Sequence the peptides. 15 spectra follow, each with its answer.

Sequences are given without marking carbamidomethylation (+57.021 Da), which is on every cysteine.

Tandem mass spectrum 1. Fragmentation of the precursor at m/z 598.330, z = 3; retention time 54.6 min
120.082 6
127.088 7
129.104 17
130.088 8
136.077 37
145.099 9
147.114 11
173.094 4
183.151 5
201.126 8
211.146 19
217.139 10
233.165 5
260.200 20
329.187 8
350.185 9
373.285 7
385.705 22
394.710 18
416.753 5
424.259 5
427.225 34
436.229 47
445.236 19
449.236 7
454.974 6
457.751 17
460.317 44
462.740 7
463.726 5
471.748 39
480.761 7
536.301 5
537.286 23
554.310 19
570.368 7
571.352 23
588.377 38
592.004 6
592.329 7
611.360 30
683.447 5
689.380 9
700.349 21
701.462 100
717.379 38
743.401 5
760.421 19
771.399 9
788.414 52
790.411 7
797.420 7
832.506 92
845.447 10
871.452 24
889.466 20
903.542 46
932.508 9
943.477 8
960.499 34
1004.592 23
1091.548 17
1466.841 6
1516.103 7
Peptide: QARPTYATAMLQSLLK as its M+1 isotope - 90%
Modifications: none; Formula: C79H134N22O23S; Calculated mass: 1790.9713 Da; Organism: Homo sapiens; Observed mass: 1791.968 Da (M+1 peak)
Labelled peaks:
- 147.114: y1
- 260.200: y2
- 373.285: y3
- 460.317: y4
- 588.377: y5
- 701.462: y6
- 832.506: y7
- 416.753: y7^2
- 903.542: y8
- 1004.592: y9
- 554.310: b5
- 717.379: b6
- 788.414: b7
- 394.710: b7^2
- 889.466: b8
- 445.236: b8^2
- 960.499: b9
- 1091.548: b10
- 129.104: y1-H2O
- 130.088: y1-NH3
- 570.368: y5-H2O
- 571.352: y5-NH3
- 683.447: y6-H2O
- 536.301: b5-H2O
- 537.286: b5-NH3
- 700.349: b6-NH3
- 350.185: b6-H2O^2
- 385.705: b7-H2O^2
- 871.452: b8-H2O
- 943.477: b9-NH3
- 471.748: b9-H2O^2
- 689.380: a6
- 760.421: a7
- 932.508: a9
- 592.004: precursor-H2O^3
- 592.329: precursor-NH3^3
- 145.099: internal AT-CO
- 173.094: internal AT
- 201.126: internal SL
- 329.187: internal LQS
- 136.077: immonium Y

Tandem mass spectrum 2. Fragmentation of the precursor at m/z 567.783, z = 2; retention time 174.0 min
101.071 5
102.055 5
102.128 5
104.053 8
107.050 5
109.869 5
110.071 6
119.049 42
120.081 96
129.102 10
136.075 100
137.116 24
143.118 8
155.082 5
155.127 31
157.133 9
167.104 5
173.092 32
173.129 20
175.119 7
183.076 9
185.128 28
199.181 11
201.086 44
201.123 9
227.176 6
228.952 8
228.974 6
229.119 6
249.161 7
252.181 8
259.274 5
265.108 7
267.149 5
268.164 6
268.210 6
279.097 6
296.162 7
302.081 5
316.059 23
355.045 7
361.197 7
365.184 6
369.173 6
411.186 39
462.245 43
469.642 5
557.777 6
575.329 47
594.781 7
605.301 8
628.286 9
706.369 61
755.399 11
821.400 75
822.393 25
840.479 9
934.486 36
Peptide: EALN(+0.98)MLTWR - 99%
Modifications: deamidation on N4; Formula: C50H79N13O15S; Calculated mass: 1133.5539 Da; Organism: Homo sapiens; Observed mass: 1133.551 Da
Labelled peaks:
- 175.119: y1
- 361.197: y2
- 462.245: y3
- 575.329: y4
- 706.369: y5
- 821.400: y6
- 934.486: y7
- 201.086: b2
- 183.076: b2-H2O
- 296.162: b3-H2O
- 411.186: b4-H2O
- 102.055: a1
- 173.092: a2
- 157.133: internal AL-CO
- 185.128: internal AL
- 201.123: internal LN(+0.98)-CO
- 229.119: internal LN(+0.98)
- 104.053: immonium M

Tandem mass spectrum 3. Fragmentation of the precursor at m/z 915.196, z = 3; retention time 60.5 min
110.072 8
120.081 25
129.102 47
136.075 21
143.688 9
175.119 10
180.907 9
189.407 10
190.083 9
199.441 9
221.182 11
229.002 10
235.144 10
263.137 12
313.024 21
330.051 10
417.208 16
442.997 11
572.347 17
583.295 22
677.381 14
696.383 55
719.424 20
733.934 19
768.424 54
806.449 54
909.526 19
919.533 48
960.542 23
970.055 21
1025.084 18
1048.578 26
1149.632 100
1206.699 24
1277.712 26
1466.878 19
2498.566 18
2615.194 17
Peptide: FGQHLIKPSVVFLKTELSFALVNR - 99%
Modifications: none; Formula: C130H207N33O32; Calculated mass: 2742.5585 Da; Organism: Homo sapiens; Observed mass: 2742.566 Da
Labelled peaks:
- 175.119: y1
- 572.347: y5
- 719.424: y6
- 806.449: y7
- 919.533: y8
- 1048.578: y9
- 1149.632: y10
- 1277.712: y11
- 960.542: y17^2
- 583.295: b5
- 696.383: b6
- 1206.699: b11
- 677.381: b12^2
- 1466.878: b13
- 733.934: b13^2
- 909.526: precursor-NH3^3
- 110.072: immonium H
- 120.081: immonium F

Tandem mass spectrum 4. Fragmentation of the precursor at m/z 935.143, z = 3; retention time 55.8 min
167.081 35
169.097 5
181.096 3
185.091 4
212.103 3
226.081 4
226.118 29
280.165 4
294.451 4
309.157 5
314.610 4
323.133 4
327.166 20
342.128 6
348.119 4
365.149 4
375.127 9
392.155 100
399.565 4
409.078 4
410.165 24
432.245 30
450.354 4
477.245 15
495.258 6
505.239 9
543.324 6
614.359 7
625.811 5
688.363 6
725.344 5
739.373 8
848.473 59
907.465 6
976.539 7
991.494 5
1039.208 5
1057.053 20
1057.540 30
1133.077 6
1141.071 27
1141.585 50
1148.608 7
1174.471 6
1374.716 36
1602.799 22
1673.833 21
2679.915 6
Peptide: (-17.03)-QNPSLPAPQTLAGGNPETAQPHAGTLPR - 90%
Modifications: cyclisation to pyroglutamate on the N-terminus; Formula: C121H191N37O40; Calculated mass: 2802.4049 Da; Organism: Homo sapiens; Observed mass: 2802.407 Da
Labelled peaks:
- 543.324: y5
- 614.359: y6
- 848.473: y8
- 976.539: y9
- 1148.608: y11
- 1374.716: y13
- 1602.799: y16
- 1673.833: y17
- 1057.053: y21^2
- 1141.071: y23^2
- 226.081: b2
- 323.133: b3
- 410.165: b4
- 392.155: b4-H2O
- 505.239: b5-H2O
- 167.081: internal PS-H2O
- 169.097: internal PA
- 185.091: internal PS
- 212.103: internal NP
- 226.118: internal PQ
- 309.157: internal PQT-H2O
- 327.166: internal PQT
- 495.258: internal PAPQT

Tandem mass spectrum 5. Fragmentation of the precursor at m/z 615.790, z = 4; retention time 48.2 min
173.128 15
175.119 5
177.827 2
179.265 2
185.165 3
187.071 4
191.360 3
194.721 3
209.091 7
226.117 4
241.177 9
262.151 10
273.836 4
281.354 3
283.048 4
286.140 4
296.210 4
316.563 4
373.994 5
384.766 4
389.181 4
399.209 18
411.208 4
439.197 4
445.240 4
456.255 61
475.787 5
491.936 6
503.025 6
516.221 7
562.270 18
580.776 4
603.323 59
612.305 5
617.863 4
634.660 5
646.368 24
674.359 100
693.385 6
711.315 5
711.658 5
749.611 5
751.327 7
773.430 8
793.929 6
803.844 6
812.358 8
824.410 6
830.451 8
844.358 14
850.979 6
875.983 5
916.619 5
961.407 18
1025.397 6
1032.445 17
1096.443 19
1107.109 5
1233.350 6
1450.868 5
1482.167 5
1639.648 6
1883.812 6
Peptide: RALDFAVGEYNKASNDM(+15.99)YHSR - 99%
Modifications: oxidation on M17; Formula: C105H158N32O35S; Calculated mass: 2459.1288 Da; Organism: Homo sapiens; Observed mass: 2459.131 Da
Labelled peaks:
- 175.119: y1
- 262.151: y2
- 399.209: y3
- 562.270: y4
- 1096.443: y9
- 751.327: y12^2
- 844.358: y14^2
- 456.255: b4
- 603.323: b5
- 674.359: b6
- 773.430: b7
- 830.451: b8
- 961.407: y8-CH4SO
- 1032.445: y9-CH4SO
- 812.358: y14-CH4SO^2
- 646.368: a6
- 187.071: internal GE
- 286.140: internal VGE

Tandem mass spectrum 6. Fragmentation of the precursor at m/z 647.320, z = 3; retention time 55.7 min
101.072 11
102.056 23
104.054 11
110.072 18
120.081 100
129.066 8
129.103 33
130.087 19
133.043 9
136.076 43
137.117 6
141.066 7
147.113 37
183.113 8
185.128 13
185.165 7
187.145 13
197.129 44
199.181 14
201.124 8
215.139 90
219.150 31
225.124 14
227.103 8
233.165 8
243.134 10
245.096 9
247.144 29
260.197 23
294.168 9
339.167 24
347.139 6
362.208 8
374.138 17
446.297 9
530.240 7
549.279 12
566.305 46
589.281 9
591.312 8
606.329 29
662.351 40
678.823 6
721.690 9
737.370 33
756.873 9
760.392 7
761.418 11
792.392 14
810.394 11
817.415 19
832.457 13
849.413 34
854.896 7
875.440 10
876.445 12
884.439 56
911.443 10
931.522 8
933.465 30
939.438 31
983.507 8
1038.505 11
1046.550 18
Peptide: ELNARPM(+15.99)EVFMCSVLK - 99%
Modifications: oxidation on M7; Formula: C83H138N22O25S3; Calculated mass: 1938.9366 Da; Organism: Homo sapiens; Observed mass: 1938.938 Da
Labelled peaks:
- 147.113: y1
- 260.197: y2
- 446.297: y4
- 606.329: y5
- 737.370: y6
- 884.439: y7
- 983.507: y8
- 678.823: y11^2
- 756.873: y12^2
- 792.392: y13^2
- 849.413: y14^2
- 243.134: b2
- 129.103: y1-H2O
- 130.087: y1-NH3
- 760.392: y13-CH4SO^2
- 817.415: y14-CH4SO^2
- 225.124: b2-H2O
- 339.167: b3-H2O
- 566.305: b5-H2O
- 810.394: b7-H2O
- 939.438: b8-H2O
- 1038.505: b9-H2O
- 102.056: a1
- 215.139: a2
- 219.150: internal VF-CO
- 245.096: internal PM(+15.99)
- 247.144: internal VF
- 347.139: internal CSV
- 374.138: internal PM(+15.99)E
- 530.240: internal RPM(+15.99)E
- 104.054: immonium M
- 120.081: immonium F
- 133.043: immonium C(cam)

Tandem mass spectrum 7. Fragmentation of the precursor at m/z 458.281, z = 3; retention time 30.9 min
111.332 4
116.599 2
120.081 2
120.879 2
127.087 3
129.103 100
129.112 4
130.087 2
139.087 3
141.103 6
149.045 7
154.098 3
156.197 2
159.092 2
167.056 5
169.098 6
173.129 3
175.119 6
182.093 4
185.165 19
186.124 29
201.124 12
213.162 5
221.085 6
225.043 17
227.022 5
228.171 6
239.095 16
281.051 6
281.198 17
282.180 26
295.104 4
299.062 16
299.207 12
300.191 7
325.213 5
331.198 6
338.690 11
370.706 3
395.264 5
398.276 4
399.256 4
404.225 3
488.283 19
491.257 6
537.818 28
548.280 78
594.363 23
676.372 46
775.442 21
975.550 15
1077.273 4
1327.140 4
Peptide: GKIVSLVKGSSAAR - 99%
Modifications: none; Formula: C59H109N19O18; Calculated mass: 1371.8198 Da; Organism: Homo sapiens; Observed mass: 1371.821 Da
Labelled peaks:
- 175.119: y1
- 404.225: y4
- 491.257: y5
- 548.280: y6
- 676.372: y7
- 338.690: y7^2
- 775.442: y8
- 975.550: y10
- 488.283: y10^2
- 537.818: y11^2
- 594.363: y12^2
- 186.124: b2
- 299.207: b3
- 398.276: b4
- 169.098: b2-NH3
- 281.198: b3-H2O
- 282.180: b3-NH3
- 141.103: b3-H2O^2
- 173.129: internal SL-CO
- 185.165: internal IV-CO
- 201.124: internal SL
- 213.162: internal IV
- 228.171: internal VK
- 300.191: internal IVS
- 129.112: immonium R

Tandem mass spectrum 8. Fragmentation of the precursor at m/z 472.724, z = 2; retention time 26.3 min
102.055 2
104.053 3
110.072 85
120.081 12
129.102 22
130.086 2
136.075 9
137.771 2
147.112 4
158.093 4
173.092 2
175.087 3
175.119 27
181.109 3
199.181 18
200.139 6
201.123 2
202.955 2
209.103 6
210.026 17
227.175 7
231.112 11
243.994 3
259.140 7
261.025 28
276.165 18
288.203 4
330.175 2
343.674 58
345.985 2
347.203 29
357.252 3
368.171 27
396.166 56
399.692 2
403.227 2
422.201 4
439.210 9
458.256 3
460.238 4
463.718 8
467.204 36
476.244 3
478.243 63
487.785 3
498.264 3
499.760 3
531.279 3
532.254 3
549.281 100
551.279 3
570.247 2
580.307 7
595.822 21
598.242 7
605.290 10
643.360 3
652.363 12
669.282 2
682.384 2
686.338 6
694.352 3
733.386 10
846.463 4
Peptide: (-17.03)-QFHAMATR - 99%
Modifications: cyclisation to pyroglutamate on the N-terminus; Formula: C41H61N13O11S; Calculated mass: 943.4334 Da; Organism: Homo sapiens; Observed mass: 943.433 Da
Labelled peaks:
- 175.119: y1
- 276.165: y2
- 347.203: y3
- 478.243: y4
- 549.281: y5
- 686.338: y6
- 343.674: y6^2
- 396.166: b3
- 467.204: b4
- 598.242: b5
- 669.282: b6
- 158.093: y1-NH3
- 259.140: y2-NH3
- 330.175: y3-NH3
- 460.238: y4-H2O
- 532.254: y5-NH3
- 231.112: a2
- 368.171: a3
- 439.210: a4
- 570.247: a5
- 463.718: precursor-H2O^2
- 173.092: internal AT
- 181.109: internal HA-CO
- 209.103: internal HA
- 104.053: immonium M
- 110.072: immonium H
- 120.081: immonium F

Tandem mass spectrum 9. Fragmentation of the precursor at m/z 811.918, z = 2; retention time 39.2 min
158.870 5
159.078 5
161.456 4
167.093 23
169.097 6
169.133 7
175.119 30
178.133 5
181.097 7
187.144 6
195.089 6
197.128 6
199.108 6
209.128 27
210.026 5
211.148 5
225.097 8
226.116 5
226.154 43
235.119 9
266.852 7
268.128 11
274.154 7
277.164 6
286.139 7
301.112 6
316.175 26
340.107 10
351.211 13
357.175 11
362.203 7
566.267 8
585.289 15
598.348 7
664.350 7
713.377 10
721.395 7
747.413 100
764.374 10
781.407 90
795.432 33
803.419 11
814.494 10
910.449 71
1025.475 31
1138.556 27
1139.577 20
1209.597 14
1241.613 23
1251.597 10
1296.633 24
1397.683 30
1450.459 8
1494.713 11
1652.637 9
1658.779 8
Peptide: KPTSALDEPVSHWR - 99%
Modifications: none; Formula: C72H111N21O22; Calculated mass: 1621.8213 Da; Organism: Homo sapiens; Observed mass: 1621.821 Da
Labelled peaks:
- 175.119: y1
- 585.289: y4
- 781.407: y6
- 910.449: y7
- 1025.475: y8
- 1138.556: y9
- 1209.597: y10
- 1296.633: y11
- 1397.683: y12
- 1494.713: y13
- 226.154: b2
- 598.348: b6
- 713.377: b7
- 764.374: y6-NH3
- 209.128: b2-NH3
- 169.133: internal PV-CO
- 181.097: internal PT-H2O
- 197.128: internal PV
- 199.108: internal PT
- 225.097: internal SH
- 268.128: internal PTS-H2O
- 286.139: internal PTS
- 357.175: internal PTSA

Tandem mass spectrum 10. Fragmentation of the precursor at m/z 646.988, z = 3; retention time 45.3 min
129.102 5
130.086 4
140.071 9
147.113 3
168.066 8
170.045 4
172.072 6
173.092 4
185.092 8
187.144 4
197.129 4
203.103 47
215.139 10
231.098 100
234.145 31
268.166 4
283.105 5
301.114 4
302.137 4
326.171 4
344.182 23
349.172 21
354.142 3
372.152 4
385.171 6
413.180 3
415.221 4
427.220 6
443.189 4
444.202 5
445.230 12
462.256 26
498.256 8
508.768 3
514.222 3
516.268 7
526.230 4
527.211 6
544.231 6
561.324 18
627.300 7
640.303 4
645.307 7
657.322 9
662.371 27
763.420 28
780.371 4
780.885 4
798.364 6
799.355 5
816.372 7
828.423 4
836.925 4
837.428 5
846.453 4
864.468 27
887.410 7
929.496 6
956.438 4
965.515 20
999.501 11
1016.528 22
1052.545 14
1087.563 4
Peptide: TEITAEGNASTTTTVIDSK - 99%
Modifications: none; Formula: C79H135N21O35; Calculated mass: 1937.9429 Da; Organism: Homo sapiens; Observed mass: 1937.942 Da
Labelled peaks:
- 147.113: y1
- 234.145: y2
- 349.172: y3
- 462.256: y4
- 561.324: y5
- 662.371: y6
- 763.420: y7
- 864.468: y8
- 965.515: y9
- 1052.545: y10
- 231.098: b2
- 344.182: b3
- 445.230: b4
- 516.268: b5
- 645.307: b6
- 816.372: b8
- 887.410: b9
- 129.102: y1-H2O
- 130.086: y1-NH3
- 846.453: y8-H2O
- 326.171: b3-H2O
- 427.220: b4-H2O
- 498.256: b5-H2O
- 627.300: b6-H2O
- 798.364: b8-H2O
- 956.438: b10-H2O
- 203.103: a2
- 172.072: internal GN
- 173.092: internal TA
- 187.144: internal IT-CO
- 197.129: internal IT-H2O
- 215.139: internal IT
- 283.105: internal EGN-H2O
- 301.114: internal EGN
- 302.137: internal TAE
- 372.152: internal AEGN
- 415.221: internal EITA

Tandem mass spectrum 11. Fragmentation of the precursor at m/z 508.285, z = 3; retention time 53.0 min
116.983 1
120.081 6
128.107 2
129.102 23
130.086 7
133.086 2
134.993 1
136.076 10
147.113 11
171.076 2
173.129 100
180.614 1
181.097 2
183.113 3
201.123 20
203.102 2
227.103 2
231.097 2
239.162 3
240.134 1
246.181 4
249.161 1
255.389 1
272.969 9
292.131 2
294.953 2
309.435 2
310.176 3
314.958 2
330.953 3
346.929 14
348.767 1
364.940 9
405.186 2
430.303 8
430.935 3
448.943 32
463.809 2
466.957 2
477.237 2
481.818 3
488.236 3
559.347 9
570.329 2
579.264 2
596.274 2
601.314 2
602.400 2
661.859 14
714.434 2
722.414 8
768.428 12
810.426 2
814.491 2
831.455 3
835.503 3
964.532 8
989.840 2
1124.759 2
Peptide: TVTEKELYEALVK - 99%
Modifications: none; Formula: C69H115N15O23; Calculated mass: 1521.8290 Da; Organism: Homo sapiens; Observed mass: 1521.833 Da
Labelled peaks:
- 147.113: y1
- 246.181: y2
- 430.303: y4
- 559.347: y5
- 722.414: y6
- 835.503: y7
- 964.532: y8
- 661.859: y11^2
- 201.123: b2
- 129.102: y1-H2O
- 130.086: y1-NH3
- 183.113: b2-H2O
- 173.129: a2
- 203.102: internal TE-CO
- 231.097: internal TE
- 477.237: internal LYEA
- 488.236: internal TEKE
- 136.076: immonium Y

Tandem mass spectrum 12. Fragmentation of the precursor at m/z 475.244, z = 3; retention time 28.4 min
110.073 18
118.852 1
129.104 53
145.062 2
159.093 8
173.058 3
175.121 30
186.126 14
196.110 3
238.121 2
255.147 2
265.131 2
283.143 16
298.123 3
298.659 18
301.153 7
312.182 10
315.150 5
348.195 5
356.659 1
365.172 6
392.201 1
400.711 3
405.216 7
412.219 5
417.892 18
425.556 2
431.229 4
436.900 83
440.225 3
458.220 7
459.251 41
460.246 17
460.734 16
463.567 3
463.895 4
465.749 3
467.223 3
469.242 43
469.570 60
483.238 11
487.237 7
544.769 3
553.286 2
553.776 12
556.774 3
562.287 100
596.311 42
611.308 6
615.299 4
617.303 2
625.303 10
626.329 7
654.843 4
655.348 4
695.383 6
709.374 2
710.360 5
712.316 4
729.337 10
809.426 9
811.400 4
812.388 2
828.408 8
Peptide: DGKWQIVHFHR as its M+1 isotope - 90%
Modifications: none; Formula: C66H95N21O15; Calculated mass: 1421.7317 Da; Organism: Homo sapiens; Observed mass: 1422.710 Da (M+1 peak)
Labelled peaks:
- 175.121: y1
- 312.182: y2
- 459.251: y3
- 596.311: y4
- 298.659: y4^2
- 695.383: y5
- 348.195: y5^2
- 173.058: b2
- 301.153: b3
- 487.237: b4
- 615.299: b5
- 283.143: b3-H2O
- 145.062: a2
- 110.073: immonium H
- 159.093: immonium W

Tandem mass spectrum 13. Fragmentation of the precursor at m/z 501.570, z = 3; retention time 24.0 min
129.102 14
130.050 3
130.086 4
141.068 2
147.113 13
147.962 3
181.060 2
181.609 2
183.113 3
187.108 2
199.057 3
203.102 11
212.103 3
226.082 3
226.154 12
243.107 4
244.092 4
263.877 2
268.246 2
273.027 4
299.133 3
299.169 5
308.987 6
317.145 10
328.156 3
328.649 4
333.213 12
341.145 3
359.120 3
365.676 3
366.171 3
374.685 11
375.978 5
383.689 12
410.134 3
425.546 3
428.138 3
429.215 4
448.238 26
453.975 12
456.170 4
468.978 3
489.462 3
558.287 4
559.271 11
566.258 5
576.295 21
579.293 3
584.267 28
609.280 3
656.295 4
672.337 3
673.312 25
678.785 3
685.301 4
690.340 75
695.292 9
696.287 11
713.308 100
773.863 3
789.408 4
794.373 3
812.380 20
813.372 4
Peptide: KPNEDEVNQDSVK as its M+1 isotope - 90%
Modifications: none; Formula: C61H100N18O26; Calculated mass: 1500.7056 Da; Organism: Homo sapiens; Observed mass: 1501.688 Da (M+1 peak)
Labelled peaks:
- 147.113: y1
- 333.213: y3
- 448.238: y4
- 576.295: y5
- 690.340: y6
- 789.408: y7
- 226.154: b2
- 584.267: b5
- 713.308: b6
- 812.380: b7
- 129.102: y1-H2O
- 130.086: y1-NH3
- 558.287: y5-H2O
- 559.271: y5-NH3
- 672.337: y6-H2O
- 673.312: y6-NH3
- 566.258: b5-H2O
- 695.292: b6-H2O
- 696.287: b6-NH3
- 794.373: b7-H2O
- 187.108: internal SV
- 212.103: internal PN
- 226.082: internal NE-H2O
- 243.107: internal NQ
- 244.092: internal NE
- 341.145: internal PNE
- 359.120: internal NED
- 456.170: internal PNED

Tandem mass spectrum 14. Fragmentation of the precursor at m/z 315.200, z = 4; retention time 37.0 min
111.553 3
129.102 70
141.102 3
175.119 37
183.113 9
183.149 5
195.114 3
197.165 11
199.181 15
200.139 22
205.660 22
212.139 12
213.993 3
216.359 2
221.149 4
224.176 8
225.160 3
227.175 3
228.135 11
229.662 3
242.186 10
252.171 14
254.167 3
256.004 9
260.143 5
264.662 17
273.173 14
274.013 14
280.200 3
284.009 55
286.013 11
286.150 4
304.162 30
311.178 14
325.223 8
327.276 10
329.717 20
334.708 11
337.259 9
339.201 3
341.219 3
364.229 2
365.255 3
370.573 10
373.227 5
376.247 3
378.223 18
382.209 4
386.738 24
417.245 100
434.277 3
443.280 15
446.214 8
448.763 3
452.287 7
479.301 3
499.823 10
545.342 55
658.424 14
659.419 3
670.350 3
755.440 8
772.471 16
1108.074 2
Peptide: MKIINLKLER - 99%
Modifications: none; Formula: C56H104N16O14S; Calculated mass: 1256.7639 Da; Organism: Homo sapiens; Observed mass: 1256.771 Da
Labelled peaks:
- 175.119: y1
- 304.162: y2
- 417.245: y3
- 545.342: y4
- 273.173: y4^2
- 658.424: y5
- 329.717: y5^2
- 772.471: y6
- 386.738: y6^2
- 443.280: y7^2
- 499.823: y8^2
- 376.247: y9^3
- 260.143: b2
- 373.227: b3
- 286.150: y2-H2O
- 264.662: y4-NH3^2
- 755.440: y6-NH3
- 378.223: y6-NH3^2
- 434.277: y7-H2O^2
- 199.181: internal II-CO
- 200.139: internal IN-CO
- 227.175: internal II
- 228.135: internal IN
- 242.186: internal KI
- 341.219: internal IIN

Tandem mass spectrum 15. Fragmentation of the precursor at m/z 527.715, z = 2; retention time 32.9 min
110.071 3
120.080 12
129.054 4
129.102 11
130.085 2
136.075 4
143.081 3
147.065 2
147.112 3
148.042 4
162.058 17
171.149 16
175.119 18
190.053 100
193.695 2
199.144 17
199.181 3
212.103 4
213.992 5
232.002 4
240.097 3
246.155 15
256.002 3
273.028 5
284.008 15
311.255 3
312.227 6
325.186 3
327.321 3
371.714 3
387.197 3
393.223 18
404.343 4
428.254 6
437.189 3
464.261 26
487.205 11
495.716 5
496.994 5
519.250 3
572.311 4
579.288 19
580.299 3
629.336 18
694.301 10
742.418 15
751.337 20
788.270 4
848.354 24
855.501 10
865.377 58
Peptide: (+42.01)-M(+15.99)NGDDAFAR - 99%
Modifications: acetylation on the N-terminus and oxidation on M1; Formula: C42H63N13O17S; Calculated mass: 1053.4186 Da; Observed mass: 1053.415 Da
Labelled peaks:
- 175.119: y1
- 246.155: y2
- 393.223: y3
- 464.261: y4
- 579.288: y5
- 751.337: y7
- 865.377: y8
- 190.053: b1
- 848.354: y8-NH3
- 240.097: b2-CH4SO
- 162.058: a1
- 495.716: precursor-CH4SO^2
- 120.080: immonium F

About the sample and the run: The biological material was derived from Homo sapiens. The digestion used trypsin. The peptide ions were fragmented by HCD.